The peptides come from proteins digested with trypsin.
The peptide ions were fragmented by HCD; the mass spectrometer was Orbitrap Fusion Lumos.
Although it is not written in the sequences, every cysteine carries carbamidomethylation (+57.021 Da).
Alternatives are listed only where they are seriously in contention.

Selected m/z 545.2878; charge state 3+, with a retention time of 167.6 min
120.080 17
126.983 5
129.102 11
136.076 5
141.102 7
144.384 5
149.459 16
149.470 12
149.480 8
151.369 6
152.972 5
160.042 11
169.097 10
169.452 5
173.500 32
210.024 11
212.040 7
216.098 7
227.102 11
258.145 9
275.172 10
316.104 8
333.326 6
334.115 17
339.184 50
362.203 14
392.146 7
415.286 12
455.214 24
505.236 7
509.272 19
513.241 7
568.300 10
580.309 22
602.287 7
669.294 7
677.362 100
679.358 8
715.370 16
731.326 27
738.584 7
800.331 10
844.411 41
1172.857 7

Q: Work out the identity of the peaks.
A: y2 +QK at 275.172 | y3 +S at 362.203 | y4 +F at 509.272 | y5 +A at 580.309 | y6 +P at 677.362 | y6++ at 339.184 | b5 at 568.300 | b6 +F at 715.370 | b7 +E at 844.411 | y1-H2O at 129.102 | y2-NH3 at 258.145 | internal PA-CO at 141.102 | internal PA at 169.097 | internal SQ at 216.098 | internal PE at 227.102 | internal DFE at 392.146 | internal PELD at 455.214 | internal PELDF at 602.287 | internal PELDFE at 731.326 | Imm-F at 120.080

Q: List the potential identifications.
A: IPELDFEIPAFSQK, probability 0.98

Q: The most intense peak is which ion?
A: m/z 677.362 is due to y6, that is, the last 6 residues (PAFSQK), charge 1+.

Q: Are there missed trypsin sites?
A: There are none.

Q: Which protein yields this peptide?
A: Zinc finger protein ZPR1 (Zpr1, Q62384), residues 127 to 140.

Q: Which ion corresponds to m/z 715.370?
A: The m/z 715.370 peak is b6, meaning the first 6 residues (IPELDF), charge 1+.